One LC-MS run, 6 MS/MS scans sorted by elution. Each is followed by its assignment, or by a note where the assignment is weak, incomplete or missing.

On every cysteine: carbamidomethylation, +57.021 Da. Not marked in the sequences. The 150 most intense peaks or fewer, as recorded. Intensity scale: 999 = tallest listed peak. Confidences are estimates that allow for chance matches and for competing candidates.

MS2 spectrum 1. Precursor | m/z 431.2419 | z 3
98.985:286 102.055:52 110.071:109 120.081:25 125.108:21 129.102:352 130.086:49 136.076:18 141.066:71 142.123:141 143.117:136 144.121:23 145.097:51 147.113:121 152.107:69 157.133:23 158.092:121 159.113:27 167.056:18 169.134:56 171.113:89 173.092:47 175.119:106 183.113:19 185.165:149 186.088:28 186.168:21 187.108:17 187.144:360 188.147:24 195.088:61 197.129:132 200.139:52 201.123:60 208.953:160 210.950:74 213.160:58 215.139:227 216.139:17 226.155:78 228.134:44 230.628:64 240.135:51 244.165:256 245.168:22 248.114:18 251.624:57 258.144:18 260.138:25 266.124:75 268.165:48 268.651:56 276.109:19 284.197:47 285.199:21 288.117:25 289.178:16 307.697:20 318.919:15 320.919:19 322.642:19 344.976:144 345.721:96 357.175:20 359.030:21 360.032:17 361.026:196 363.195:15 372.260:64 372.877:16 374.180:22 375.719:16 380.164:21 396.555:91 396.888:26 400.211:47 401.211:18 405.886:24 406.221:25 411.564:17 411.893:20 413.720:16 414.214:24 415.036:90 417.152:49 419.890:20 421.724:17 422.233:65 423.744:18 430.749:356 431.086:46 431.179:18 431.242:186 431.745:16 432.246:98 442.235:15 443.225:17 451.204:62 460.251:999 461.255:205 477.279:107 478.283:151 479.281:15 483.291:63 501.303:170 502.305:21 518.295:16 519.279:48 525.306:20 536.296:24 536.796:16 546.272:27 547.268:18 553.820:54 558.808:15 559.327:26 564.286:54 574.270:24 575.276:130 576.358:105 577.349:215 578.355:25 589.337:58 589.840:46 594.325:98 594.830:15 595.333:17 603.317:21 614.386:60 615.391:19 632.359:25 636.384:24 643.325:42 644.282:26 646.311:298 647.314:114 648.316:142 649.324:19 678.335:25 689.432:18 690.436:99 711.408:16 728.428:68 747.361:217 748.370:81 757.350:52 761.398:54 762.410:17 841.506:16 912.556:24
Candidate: none found

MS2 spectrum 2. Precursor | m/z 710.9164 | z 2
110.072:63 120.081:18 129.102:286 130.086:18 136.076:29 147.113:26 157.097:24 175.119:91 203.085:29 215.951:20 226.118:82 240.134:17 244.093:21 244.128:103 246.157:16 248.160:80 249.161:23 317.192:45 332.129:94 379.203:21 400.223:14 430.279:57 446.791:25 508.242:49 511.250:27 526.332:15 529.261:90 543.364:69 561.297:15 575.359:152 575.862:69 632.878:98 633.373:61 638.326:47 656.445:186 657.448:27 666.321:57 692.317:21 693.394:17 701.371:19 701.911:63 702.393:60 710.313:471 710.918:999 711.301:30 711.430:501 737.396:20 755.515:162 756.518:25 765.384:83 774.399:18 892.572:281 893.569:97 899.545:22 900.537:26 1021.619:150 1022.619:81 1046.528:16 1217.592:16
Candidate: unknown

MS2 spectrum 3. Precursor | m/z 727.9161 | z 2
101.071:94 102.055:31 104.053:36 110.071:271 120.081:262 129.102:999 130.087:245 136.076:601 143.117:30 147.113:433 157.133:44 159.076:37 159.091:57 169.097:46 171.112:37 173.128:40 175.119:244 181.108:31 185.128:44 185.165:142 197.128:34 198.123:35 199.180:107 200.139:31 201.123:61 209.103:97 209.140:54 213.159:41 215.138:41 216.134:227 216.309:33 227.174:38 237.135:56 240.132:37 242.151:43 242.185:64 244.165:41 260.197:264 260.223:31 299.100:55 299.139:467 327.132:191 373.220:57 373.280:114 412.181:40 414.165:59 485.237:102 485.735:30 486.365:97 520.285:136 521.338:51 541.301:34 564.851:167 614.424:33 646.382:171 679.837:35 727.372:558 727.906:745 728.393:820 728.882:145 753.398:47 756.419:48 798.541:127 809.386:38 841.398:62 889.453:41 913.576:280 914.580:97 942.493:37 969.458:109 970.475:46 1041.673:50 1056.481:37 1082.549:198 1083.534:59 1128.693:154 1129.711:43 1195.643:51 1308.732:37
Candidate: none found

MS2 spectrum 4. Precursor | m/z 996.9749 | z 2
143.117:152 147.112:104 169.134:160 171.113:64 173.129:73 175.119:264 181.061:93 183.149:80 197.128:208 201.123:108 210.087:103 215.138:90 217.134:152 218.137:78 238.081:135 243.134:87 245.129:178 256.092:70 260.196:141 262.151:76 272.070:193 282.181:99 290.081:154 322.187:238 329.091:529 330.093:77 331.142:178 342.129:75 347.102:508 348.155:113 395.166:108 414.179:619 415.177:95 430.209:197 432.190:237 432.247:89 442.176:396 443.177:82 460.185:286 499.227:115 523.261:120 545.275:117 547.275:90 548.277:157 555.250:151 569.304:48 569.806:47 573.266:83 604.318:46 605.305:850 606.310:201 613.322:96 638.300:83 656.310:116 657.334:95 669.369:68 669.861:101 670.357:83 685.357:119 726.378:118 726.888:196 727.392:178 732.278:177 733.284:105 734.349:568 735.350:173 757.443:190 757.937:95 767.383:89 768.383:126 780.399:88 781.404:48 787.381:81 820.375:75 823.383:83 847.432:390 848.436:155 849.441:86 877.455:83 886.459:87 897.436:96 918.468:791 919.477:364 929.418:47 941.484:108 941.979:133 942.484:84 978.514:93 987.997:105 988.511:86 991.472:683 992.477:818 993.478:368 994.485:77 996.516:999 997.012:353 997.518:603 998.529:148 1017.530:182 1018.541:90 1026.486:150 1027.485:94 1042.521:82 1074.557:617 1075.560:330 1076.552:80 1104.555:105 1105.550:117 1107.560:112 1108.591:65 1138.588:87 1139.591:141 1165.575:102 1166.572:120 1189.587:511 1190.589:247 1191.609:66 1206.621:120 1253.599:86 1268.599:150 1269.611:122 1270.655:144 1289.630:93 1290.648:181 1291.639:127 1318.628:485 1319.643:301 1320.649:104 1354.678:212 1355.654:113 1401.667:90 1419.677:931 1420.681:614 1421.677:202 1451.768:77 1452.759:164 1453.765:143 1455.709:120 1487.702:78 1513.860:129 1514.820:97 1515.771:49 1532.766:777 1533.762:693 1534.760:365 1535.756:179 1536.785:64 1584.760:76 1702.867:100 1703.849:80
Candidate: ECGILTDDGIAIEGPEFR as its M+1 isotope (confidence 99%)
Modifications: only the fixed ones
Marked peaks:
m/z 175.12: y1
m/z 322.19: y2
m/z 548.28: y4
m/z 605.31: y5
m/z 734.35: y6
m/z 847.43: y7
m/z 918.47: y8
m/z 1318.63: y12
m/z 1419.68: y13
m/z 1532.77: y14
m/z 1702.87: y16
m/z 290.08: b2
m/z 347.10: b3
m/z 460.19: b4
m/z 573.27: b5
m/z 1401.67: y13-H2O
m/z 272.07: b2-H2O
m/z 329.09: b3-H2O
m/z 442.18: b4-H2O
m/z 656.31: b6-H2O
m/z 432.19: a4
m/z 545.28: a5
m/z 331.14: internal-CGI
m/z 330.09: b3-H2O isotope
m/z 443.18: b4-H2O isotope
m/z 606.31: y5 isotope
m/z 735.35: y6 isotope
m/z 848.44: y7 isotope
m/z 849.44: y7 2nd isotope
m/z 919.48: y8 isotope
m/z 1420.68: y13 isotope
m/z 1421.68: y13 2nd isotope
m/z 1533.76: y14 isotope
m/z 1534.76: y14 2nd isotope
m/z 1535.76: y14 3rd isotope

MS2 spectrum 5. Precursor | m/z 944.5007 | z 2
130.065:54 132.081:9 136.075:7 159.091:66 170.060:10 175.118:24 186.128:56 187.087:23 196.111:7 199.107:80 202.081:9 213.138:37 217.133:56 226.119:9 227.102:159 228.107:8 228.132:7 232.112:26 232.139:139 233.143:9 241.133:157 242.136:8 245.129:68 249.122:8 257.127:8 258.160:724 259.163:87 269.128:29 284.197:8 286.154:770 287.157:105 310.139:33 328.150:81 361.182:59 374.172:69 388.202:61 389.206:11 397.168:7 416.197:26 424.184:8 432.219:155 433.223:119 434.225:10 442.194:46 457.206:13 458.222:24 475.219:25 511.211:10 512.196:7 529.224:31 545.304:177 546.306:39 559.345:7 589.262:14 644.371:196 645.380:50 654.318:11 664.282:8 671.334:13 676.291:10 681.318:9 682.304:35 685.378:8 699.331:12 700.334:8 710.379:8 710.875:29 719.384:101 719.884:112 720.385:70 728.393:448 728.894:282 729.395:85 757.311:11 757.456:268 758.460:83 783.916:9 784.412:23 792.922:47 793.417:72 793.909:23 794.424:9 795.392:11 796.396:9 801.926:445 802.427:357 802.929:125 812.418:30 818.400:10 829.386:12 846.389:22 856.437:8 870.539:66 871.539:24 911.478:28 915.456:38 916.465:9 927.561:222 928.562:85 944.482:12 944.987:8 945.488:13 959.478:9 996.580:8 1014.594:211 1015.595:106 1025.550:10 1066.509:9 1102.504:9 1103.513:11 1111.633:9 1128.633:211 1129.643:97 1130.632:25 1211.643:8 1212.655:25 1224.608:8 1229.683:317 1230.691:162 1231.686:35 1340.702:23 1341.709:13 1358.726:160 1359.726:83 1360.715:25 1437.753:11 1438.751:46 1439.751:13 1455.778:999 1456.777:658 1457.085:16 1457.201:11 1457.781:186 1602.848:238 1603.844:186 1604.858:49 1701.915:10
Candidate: no confident match

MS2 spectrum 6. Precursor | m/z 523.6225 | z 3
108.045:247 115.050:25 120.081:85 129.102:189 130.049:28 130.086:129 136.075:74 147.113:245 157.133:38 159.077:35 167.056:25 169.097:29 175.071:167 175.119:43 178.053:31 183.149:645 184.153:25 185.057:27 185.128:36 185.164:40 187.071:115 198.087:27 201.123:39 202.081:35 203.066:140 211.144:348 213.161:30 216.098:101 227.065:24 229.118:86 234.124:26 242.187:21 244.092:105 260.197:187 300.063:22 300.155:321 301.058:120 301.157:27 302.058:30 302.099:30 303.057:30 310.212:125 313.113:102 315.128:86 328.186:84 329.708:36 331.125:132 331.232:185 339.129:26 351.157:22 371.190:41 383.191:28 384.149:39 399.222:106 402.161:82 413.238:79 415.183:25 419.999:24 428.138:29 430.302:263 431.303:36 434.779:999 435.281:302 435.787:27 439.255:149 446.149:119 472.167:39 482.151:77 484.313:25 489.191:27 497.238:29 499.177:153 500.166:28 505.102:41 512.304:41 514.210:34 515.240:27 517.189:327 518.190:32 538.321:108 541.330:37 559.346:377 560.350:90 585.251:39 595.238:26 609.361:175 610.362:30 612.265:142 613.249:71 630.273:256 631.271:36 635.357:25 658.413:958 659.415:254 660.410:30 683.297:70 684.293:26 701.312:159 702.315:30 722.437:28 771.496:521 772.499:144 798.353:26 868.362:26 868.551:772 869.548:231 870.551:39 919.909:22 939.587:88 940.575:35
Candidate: no confident match

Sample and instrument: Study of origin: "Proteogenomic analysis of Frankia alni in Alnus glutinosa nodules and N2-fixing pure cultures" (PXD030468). Pellets lysed in LDS buffer with bead-beating, short SDS-PAGE, single-band in-gel reduction, iodoacetamide alkylation and trypsin digestion. NanoLC C18 60 min gradient on a Q Exactive HF, Top20 data-dependent acquisition, spectral counting. Conditions of this sample: organism: Frankia alni; strain: ACN14a. Protease used: trypsin. The experiment used Q Exactive HF as its mass spectrometer.